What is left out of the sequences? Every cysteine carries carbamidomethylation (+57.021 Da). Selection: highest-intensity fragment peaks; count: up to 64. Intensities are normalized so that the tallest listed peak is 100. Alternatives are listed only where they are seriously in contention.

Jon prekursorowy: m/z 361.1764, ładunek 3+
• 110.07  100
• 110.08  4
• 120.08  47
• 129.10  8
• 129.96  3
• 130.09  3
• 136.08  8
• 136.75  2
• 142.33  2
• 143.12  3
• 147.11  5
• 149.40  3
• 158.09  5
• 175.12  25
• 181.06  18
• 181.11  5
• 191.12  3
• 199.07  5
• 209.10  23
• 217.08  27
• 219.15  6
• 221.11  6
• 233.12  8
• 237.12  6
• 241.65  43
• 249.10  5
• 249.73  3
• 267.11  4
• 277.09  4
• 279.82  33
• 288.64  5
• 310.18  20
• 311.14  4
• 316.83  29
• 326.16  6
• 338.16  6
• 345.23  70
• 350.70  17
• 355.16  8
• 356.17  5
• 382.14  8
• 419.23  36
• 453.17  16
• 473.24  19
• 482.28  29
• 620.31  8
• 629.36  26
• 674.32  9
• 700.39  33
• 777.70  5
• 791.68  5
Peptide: DEHAFHGLR (prob. 90%)
Error: -2.5 ppm; Explained intensity: 71%; Protein match: Amphoterin-induced protein 3 (AMIGO3, Q86WK7); Location: 149-157; Stretches of unproven order: D1-E2, G7-L8
What each peak is: Imm-H (110.07), y3 (345.23), Imm-F (120.08), y4++ (241.65), y7++ (419.23), y6 (700.39), y7+++ (279.82), y4 (482.28), a2 (217.08), y5 (629.36), y1 (175.12), internal HA (209.10), y6++ (350.70), b4 (453.17), b3 (382.14), internal EH-H2O (249.10), internal HA-CO (181.11), internal HAF (356.17), y1-NH3 (158.09), internal EH (267.11)

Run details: The material is from Homo sapiens. Spectra were acquired by HCD fragmentation.